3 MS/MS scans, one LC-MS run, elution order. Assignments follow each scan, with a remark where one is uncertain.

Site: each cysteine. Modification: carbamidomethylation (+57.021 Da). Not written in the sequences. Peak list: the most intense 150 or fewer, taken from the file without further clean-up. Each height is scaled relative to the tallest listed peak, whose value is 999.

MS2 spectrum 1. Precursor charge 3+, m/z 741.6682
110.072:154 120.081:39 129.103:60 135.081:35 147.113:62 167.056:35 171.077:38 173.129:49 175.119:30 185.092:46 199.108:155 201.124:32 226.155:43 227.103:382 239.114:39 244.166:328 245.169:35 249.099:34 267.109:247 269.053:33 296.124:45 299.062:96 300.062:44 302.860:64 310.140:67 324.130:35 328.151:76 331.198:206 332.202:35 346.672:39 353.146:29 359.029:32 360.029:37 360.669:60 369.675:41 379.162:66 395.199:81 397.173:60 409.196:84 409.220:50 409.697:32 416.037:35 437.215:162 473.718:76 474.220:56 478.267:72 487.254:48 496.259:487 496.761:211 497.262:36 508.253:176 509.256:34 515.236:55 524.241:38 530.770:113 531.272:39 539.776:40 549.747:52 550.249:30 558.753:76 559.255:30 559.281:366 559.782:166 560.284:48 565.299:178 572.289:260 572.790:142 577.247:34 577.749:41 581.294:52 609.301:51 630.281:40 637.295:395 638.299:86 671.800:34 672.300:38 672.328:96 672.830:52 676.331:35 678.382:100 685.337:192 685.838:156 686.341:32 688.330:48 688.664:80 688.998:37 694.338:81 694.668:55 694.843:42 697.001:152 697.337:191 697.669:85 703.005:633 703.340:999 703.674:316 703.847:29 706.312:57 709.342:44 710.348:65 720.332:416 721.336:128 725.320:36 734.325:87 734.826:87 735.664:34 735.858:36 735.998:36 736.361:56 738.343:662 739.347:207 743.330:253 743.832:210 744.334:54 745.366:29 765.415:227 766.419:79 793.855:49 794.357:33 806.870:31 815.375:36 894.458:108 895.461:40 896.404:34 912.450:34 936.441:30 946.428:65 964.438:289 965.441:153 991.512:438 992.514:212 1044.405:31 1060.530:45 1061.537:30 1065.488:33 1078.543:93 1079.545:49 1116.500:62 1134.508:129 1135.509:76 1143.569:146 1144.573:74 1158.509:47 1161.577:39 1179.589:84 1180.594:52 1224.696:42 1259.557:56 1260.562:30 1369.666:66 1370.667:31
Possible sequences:
  HEGLAETPETS[Phospho]PESLSFSPK (0.98)
Elemental formula: C93H144N23O38P
Calculated monoisotopic mass: 2221.9780 Da
Ion assignments:
y1	147.11
y2	244.17
y3	331.20
y4	478.27
y5	565.30
y6	678.38
y7	765.42
y8	894.46
y9	991.51
y9^2+	496.26
y10	1158.51
y11	1259.56
y11^2+	630.28
y13^2+	743.33
y14^2+	793.86
b2	267.11
b3	324.13
b4	437.22
b5	508.25
b6	637.30
b7	738.34
b7^2+	369.68
b9	964.44
b10	1065.49
y1-H2O	129.10
y2-H2O	226.16
y9-H2O^2+	487.25
y10-H3PO4	1060.53
y10-H3PO4^2+	530.77
y11-H3PO4	1161.58
y11-H3PO4^2+	581.29
y13-H3PO4^2+	694.34
y13-H2O^2+	734.33
b2-H2O	249.10
b7-H2O	720.33
b7-H2O^2+	360.67
b8-H2O^2+	409.20
b9-H2O	946.43
b9-H2O^2+	473.72
b10-H2O^2+	524.24
b11-H3PO4	1134.51
a2	239.11
a4	409.22
a6	609.30
a7	710.35
a9	936.44
precursor-H2O^3+	735.66
SL-CO internal	173.13
SP internal	185.09
TP internal	199.11
SL internal	201.12
PE internal	227.10
TS[Phospho] internal	269.05
ETP-H2O internal	310.14
ETP internal	328.15
imm. H	110.07
imm. F	120.08
y2 13C	245.17
y3 13C	332.20
b8-H2O^2+ 13C	409.70
b9-H2O^2+ 13C	474.22
y9^2+ 13C	496.76
y9^2+ 13C2	497.26
b5 13C	509.26
y10-H3PO4^2+ 13C	531.27
b6 13C	638.30
y13-H3PO4^2+ 13C	694.84
b7-H2O 13C	721.34
y13-H2O^2+ 13C	734.83
precursor-H2O^3+ 13C	736.00
b7 13C	739.35
y13^2+ 13C	743.83
y13^2+ 13C2	744.33
y7 13C	766.42
y14^2+ 13C	794.36
y8 13C	895.46
b9 13C	965.44
y9 13C	992.51
y10-H3PO4 13C	1061.54
b11-H3PO4 13C	1135.51
y11 13C	1260.56

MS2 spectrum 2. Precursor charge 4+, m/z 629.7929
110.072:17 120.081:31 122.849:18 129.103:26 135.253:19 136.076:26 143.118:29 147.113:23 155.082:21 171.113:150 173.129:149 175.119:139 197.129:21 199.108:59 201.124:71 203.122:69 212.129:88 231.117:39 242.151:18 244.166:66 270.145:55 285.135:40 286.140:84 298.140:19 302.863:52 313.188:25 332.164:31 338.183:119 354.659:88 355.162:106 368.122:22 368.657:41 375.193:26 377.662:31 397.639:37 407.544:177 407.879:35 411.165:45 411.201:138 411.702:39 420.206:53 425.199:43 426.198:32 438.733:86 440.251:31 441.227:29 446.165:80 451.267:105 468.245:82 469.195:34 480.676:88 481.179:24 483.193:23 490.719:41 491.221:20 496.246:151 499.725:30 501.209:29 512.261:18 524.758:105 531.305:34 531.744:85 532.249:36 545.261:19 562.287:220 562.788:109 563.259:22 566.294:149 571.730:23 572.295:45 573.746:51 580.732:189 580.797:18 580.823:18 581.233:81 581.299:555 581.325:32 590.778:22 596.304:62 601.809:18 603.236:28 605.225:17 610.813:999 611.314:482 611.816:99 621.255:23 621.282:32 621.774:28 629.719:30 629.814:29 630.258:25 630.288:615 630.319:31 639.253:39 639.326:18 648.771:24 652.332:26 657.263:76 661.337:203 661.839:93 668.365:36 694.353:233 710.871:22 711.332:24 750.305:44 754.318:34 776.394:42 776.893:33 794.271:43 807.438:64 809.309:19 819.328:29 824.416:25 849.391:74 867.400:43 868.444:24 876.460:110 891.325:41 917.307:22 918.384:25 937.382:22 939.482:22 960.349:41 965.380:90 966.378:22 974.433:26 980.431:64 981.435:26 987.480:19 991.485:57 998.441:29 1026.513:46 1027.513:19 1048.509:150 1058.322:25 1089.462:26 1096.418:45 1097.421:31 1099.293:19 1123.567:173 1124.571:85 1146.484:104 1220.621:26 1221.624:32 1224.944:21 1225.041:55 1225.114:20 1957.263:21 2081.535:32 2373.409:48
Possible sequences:
  FHDTSS[Phospho]PLMVTPPSAEAHWAVR (0.80)
  FHDTS[Phospho]SPLMVTPPSAEAHWAVR (0.15)
Ion assignments for the first candidate:
y1	175.12
y4	531.31
y5	668.37
y7	868.44
y8	939.48
y9	1026.51
y10	1123.57
y10^2+	562.29
y10^3+	375.19
y11	1220.62
y11^2+	610.81
y11^3+	407.54
y12^2+	661.34
y12^3+	441.23
y13^2+	710.87
y14^2+	776.39
b2	285.14
b4	501.21
b8	965.38
b8^2+	483.19
b9	1096.42
b11^2+	648.77
y11-H2O^2+	601.81
y12-H2O^2+	652.33
y15-NH3^2+	824.42
b6-H3PO4	657.26
b7-H3PO4	754.32
b7-H3PO4^2+	377.66
b8-H3PO4	867.40
b9-H3PO4	998.44
b9-H3PO4^2+	499.73
a8	937.38
MVT internal	332.16
imm. H	110.07
imm. F	120.08
y11^3+ 13C	407.88
y10^2+ 13C	562.79
y11^2+ 13C	611.31
y11^2+ 13C2	611.82
y12^2+ 13C	661.84
y14^2+ 13C	776.89
b8 13C	966.38
y9 13C	1027.51
b9 13C	1097.42
y10 13C	1124.57
y11 13C	1221.62

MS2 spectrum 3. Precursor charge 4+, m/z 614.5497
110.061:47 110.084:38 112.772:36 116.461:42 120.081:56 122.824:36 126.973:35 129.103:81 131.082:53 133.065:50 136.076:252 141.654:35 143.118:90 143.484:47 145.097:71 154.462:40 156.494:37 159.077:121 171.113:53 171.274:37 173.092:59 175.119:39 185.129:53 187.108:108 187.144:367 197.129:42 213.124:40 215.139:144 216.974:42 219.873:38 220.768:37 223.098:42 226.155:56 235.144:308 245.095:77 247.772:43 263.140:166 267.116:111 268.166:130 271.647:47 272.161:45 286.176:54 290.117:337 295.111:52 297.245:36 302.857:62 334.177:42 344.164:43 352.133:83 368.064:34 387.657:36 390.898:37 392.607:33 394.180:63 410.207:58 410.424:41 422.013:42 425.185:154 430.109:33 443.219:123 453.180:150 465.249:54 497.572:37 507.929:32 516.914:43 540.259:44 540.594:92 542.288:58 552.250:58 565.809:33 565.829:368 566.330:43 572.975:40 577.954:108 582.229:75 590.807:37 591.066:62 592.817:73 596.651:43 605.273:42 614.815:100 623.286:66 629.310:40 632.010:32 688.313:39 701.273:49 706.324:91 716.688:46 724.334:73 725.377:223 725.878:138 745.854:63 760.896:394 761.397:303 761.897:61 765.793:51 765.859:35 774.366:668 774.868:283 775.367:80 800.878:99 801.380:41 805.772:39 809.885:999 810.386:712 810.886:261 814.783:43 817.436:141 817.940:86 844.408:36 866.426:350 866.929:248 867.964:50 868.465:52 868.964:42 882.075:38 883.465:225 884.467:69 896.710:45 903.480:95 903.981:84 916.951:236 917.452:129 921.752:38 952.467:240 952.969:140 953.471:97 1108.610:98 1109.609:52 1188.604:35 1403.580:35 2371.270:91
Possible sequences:
  TGMYVATLAGSQS[Phospho]PKPLMVHMR (0.80)
  TGMYVATLAGS[Phospho]QSPKPLMVHMR (0.15)
Ion assignments for the first candidate:
y1	175.12
y3	443.22
y4	542.29
y4^2+	271.65
y7	883.47
y9	1108.61
y12^2+	745.85
y12^3+	497.57
y13^2+	774.37
y14^2+	809.89
y14^3+	540.26
y15^2+	866.43
y15^3+	577.95
y16^2+	916.95
y17^2+	952.47
b2	159.08
b3	290.12
b4	453.18
b5	552.25
b6	623.29
b7	724.33
y10-H2O^2+	629.31
y13-H3PO4^2+	725.38
y13-NH3^2+	765.86
y14-H3PO4^2+	760.90
y14-H2O^2+	800.88
y15-H3PO4^2+	817.44
y16-H3PO4^2+	867.96
y17-H3PO4^2+	903.48
b6-H2O	605.27
b7-H2O	706.32
a2	131.08
a4	425.19
VA-CO internal	143.12
AT-CO internal	145.10
VA internal	171.11
AT internal	173.09
LA internal	185.13
TL-CO internal	187.14
TL-H2O internal	197.13
TL internal	215.14
PK internal	226.16
YV-CO internal	235.14
YV internal	263.14
MY-CO internal	267.12
ATL-H2O internal	268.17
VAT internal	272.16
ATL internal	286.18
MY internal	295.11
YVA internal	334.18
GMY internal	352.13
MYV internal	394.18
imm. Y	136.08
y13-H3PO4^2+ 13C	725.88
y14-H3PO4^2+ 13C	761.40
y14-H3PO4^2+ 13C2	761.90
y13^2+ 13C	774.87
y13^2+ 13C2	775.37
y14-H2O^2+ 13C	801.38
y14^2+ 13C	810.39
y14^2+ 13C2	810.89
y15-H3PO4^2+ 13C	817.94
y15^2+ 13C	866.93
y16-H3PO4^2+ 13C	868.47
y16-H3PO4^2+ 13C2	868.96
y7 13C	884.47
y17-H3PO4^2+ 13C	903.98
y16^2+ 13C	917.45
y17^2+ 13C	952.97
y17^2+ 13C2	953.47
y9 13C	1109.61

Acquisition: Source organism: Homo sapiens. Digestion enzyme: trypsin. The instrument in this experiment was Q Exactive HF; ions were fragmented by HCD.